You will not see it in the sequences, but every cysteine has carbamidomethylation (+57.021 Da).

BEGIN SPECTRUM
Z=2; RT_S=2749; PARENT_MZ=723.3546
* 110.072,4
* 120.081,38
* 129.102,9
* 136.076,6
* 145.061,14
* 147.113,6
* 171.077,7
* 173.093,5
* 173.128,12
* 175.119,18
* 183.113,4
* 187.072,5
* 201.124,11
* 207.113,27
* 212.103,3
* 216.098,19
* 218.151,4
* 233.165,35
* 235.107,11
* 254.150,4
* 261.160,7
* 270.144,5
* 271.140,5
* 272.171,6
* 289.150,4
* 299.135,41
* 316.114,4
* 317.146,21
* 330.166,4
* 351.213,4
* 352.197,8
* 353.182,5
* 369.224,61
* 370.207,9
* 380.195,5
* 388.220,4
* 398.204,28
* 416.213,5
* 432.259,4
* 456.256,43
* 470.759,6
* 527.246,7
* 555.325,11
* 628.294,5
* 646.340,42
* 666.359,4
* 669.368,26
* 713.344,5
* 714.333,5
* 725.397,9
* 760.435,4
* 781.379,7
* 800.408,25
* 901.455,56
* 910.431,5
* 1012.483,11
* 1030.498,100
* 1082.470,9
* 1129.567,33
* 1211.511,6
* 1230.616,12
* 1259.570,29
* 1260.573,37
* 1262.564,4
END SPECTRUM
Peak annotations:
145.06 b2
173.09 int(AT)
173.13 int(TV-28)
175.12 y1
183.11 int(TV-18)
201.12 int(TV)
216.10 b3
272.17 y2
289.15 a4
299.14 b4-18
317.15 b4
330.17 int(TVE)
351.21 y3-18
352.20 y3-17
369.22 y3
388.22 a5
398.20 b5-18
416.21 b5
456.26 y4
527.25 b6-18
555.33 y5
628.29 b7-18
669.37 y6
800.41 y7
901.46 y8
1012.48 y9-18
1030.50 y9
1129.57 y10
1230.62 y11
Candidate: SGATVETMNVSPPR
Match confidence: 99%
Calculated monoisotopic mass: 1444.6980 Da
Order taken from the database: S1-G2

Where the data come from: Organism of origin: Methylocystis hydrogenophila. The sample: strain: SC2; material: cells. The proteins had been digested by trypsin. What were the spectra measured on? Q Exactive.